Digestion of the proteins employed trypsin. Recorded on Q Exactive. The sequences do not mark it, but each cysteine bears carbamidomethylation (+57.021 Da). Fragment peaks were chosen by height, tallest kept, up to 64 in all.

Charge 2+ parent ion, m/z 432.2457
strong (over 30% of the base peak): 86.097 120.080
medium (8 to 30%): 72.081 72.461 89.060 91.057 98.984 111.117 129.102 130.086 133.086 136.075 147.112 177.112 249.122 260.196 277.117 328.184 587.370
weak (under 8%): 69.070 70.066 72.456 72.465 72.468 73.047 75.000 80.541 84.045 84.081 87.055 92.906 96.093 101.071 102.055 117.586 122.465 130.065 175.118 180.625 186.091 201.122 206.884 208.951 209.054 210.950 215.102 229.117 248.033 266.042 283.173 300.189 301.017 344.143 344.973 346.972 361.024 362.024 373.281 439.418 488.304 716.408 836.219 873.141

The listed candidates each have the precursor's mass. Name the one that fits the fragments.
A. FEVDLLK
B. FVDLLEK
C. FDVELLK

A, i.e. FEVDLLK. The b and y ions that match come to 7 for A, 2 for B and 4 for C.

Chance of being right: 99%
Peak annotations:
72.081: imm V
84.045: imm E-H2O
84.081: imm K-NH3
86.097: imm L/I
102.055: imm E
120.080: imm F
129.102: y1-H2O
130.086: y1-NH3
147.112: y1
201.122: internal EV-CO
215.102: internal VD
229.117: internal EV
249.122: a2
260.196: y2
277.117: b2
328.184: internal VDL
344.143: internal EVD
373.281: y3
488.304: y4
587.370: y5
716.408: y6